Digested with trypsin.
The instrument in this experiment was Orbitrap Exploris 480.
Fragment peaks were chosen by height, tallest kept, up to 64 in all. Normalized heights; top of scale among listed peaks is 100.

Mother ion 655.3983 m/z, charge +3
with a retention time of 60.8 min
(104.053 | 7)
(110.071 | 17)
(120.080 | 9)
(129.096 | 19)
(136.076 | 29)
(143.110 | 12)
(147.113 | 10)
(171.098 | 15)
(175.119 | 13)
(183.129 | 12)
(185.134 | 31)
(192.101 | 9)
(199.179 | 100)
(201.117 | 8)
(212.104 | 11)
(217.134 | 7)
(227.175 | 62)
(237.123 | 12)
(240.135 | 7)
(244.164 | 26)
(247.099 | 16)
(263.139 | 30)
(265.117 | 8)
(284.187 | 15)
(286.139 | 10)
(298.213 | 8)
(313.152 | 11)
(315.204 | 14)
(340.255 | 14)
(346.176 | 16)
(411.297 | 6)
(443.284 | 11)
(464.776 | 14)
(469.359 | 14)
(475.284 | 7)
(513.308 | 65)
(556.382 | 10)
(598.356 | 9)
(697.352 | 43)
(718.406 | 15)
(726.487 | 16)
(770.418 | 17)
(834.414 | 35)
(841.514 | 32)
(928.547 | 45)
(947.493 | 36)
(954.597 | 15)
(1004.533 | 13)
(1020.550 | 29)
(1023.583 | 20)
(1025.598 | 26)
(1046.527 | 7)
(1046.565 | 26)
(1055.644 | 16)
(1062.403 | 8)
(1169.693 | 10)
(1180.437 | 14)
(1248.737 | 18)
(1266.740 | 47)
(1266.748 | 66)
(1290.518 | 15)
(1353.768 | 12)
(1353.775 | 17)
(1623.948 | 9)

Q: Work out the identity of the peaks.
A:
m/z 147.113: y1 +K
m/z 244.164: y2 +P
m/z 315.204: y3 +A
m/z 556.382: y5 +IK
m/z 726.487: y7 +AV
m/z 841.514: y8 +D
m/z 954.597: y9 +I
m/z 1055.644: y10 +T
m/z 1169.693: y11 +N
m/z 1266.740: y12 +P
m/z 1353.775: y13 +S
m/z 227.175: b2 +II
m/z 411.297: b4 +LA
m/z 1248.737: y12-H2O
m/z 199.179: a2
m/z 286.139: internal TSP
m/z 298.213: internal ILA
m/z 313.152: internal PNT

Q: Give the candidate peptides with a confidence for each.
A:
* IILAVTSPNTIDAVIKAPK [99%]

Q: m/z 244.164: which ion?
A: At m/z 244.164: y2, corresponding to the last 2 residues (PK), charge 1+.

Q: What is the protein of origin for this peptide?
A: Vitellogenin (EOD39_13742, A0A662YPA3, Acipenser ruthenus), residues 1196 to 1214; number of other genes with the same peptide: 1.

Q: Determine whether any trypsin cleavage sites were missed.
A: After K16; 1 in total.